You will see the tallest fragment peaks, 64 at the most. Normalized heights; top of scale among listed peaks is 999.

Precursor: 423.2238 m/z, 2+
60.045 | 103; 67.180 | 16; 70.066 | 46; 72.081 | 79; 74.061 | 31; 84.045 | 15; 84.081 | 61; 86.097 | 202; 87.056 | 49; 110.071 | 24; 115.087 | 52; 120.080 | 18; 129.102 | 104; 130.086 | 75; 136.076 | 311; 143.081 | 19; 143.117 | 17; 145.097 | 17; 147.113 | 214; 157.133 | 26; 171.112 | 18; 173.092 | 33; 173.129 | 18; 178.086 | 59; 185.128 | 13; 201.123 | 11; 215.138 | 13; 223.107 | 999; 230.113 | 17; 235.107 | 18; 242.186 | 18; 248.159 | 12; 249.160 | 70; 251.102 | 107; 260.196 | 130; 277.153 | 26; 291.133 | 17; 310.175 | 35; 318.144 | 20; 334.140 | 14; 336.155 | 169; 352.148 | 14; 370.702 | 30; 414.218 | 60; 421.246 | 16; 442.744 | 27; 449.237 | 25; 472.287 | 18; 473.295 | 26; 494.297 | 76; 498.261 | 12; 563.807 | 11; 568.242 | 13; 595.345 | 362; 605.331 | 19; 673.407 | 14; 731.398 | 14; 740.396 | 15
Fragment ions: 223.107 = a2, 595.345 = y5, 136.076 = immonium Y, 147.113 = y1, 86.097 = immonium L/I, 336.155 = int YTA, 260.196 = y2, 251.102 = b2, 129.102 = y1-H2O, 60.045 = a1, 494.297 = y4, 130.086 = y1-NH3, 249.160 = int YL-CO, 84.081 = immonium K-NH3, 414.218 = precursor-H2O(2+), 173.092 = int TA, 74.061 = immonium T, 370.702 = y6-H2O(2+), 277.153 = int YL, 449.237 = int TAYL, 318.144 = int YTA-H2O, 242.186 = y2-H2O, 235.107 = int AY, 145.097 = int TA-CO, 740.396 = y6-H2O, 352.148 = b3, 334.140 = b3-H2O, 568.242 = b5-H2O
Assignment: SYTAYLK (0.90)
Modified residues: none
Calculated monoisotopic mass: 844.4331 Da
Precursor mass error: -0.0 ppm
Matched intensity: 82%
Cleavages seen: 4 of 6
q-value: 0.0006
Order taken from the database: S1-Y2, A4-Y5

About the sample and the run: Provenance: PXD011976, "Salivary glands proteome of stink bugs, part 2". The sample is from Nezara viridula. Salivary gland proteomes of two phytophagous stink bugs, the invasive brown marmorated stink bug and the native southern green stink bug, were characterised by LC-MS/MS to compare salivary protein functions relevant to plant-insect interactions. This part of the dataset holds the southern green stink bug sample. Sample details: material: salivary glands; sex and stage: mature female; extract: soluble protein extract, trypsin digest. The peptides result from digestion with trypsin. The experiment used Q Exactive Plus as its mass spectrometer.